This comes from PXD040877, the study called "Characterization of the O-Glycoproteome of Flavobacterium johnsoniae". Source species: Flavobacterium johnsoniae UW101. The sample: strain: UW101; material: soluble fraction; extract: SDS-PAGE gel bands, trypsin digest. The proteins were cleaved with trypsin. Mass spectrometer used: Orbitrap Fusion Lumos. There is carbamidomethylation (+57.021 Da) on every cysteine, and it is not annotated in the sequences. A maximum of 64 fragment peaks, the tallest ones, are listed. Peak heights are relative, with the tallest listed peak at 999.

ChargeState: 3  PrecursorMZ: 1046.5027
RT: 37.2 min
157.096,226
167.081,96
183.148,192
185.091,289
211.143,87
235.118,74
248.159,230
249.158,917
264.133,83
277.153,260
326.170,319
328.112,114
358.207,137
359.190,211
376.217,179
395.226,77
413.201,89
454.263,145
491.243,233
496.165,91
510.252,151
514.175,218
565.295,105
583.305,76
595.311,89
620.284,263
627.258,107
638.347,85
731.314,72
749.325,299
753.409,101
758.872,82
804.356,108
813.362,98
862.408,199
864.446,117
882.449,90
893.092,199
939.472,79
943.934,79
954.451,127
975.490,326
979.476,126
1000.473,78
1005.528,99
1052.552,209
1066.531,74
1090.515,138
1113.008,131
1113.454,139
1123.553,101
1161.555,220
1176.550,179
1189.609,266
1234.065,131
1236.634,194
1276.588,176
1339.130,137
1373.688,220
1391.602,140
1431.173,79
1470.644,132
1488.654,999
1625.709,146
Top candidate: YLPSPLDKEGIEGIHPDDADLLEEDQTK (very strong, 99%)
PTMs: none; Monoisotopic mass: 3136.5088 Da; Explained intensity: 75%; Protein's organism: Flavobacterium johnsoniae; Precursor neutral mass: 3136.486 Da; Residues whose order the peaks leave open: Y1-L2, P3-S4, P5-L6, K8-I14, T27-K28
Fragment ions: 157.096 is internal PS-CO, 167.081 is internal PS-H2O, 183.148 is internal LP-CO, 185.091 is internal PS, 211.143 is internal LP, 235.118 is internal HP, 248.159 is y2, 249.158 is a2, 277.153 is b2, 326.170 is internal PLD, 328.112 is internal PDD, 358.207 is y3-H2O, 359.190 is y3-NH3, 376.217 is y3, 395.226 is internal LPSP, 413.201 is internal SPLD, 454.263 is internal PLDK, 491.243 is y4, 510.252 is internal PSPLD, 514.175 is internal PDDAD, 583.305 is internal PLDKE, 620.284 is y5, 627.258 is internal PDDADL, 638.347 is internal PSPLDK, 731.314 is y6-H2O, 749.325 is y6, 804.356 is y14-H2O++, 813.362 is y14++, 862.408 is y7, 954.451 is y26+++, 975.490 is y8, 1090.515 is y9, 1161.555 is y10, 1176.550 is y21++, 1234.065 is y22++, 1276.588 is y11, 1339.130 is y24++, 1391.602 is y12, 1431.173 is y26++, 1470.644 is y13-H2O, 1488.654 is y13, 1625.709 is y14